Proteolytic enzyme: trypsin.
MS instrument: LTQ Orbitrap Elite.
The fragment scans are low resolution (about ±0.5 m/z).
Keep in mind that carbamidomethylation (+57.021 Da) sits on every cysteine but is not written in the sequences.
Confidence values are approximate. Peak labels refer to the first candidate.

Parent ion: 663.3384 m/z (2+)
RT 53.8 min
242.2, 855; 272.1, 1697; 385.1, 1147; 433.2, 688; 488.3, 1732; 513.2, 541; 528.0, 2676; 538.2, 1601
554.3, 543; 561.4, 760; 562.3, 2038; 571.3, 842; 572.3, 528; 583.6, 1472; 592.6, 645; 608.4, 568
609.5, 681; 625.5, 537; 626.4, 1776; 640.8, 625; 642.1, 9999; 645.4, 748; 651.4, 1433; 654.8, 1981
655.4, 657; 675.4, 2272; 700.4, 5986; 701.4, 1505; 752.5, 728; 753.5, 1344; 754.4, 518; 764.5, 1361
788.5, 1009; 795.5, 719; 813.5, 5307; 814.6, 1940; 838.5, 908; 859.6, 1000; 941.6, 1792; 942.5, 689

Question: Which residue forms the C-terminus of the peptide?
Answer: The residue is arginine (R).

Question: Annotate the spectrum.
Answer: 433.2 y3+ | 562.3 y4+ | 675.4 y5+ | 788.5 y6+ | 859.6 y7+ | 538.2 b5+ | 651.4 b6+ | 764.5 b7+

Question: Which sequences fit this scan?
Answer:
#1 [-17.0265]-QQLNALLEEER | firm

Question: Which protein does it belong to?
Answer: 30S ribosomal protein S8, putative (Tb10.389.0130, Q388R7), residues 54 to 64.

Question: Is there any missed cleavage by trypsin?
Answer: No missed sites.

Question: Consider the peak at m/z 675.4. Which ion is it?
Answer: mz=675.4; ion=y5+; description=the last 5 residues (LEEER), charge 1+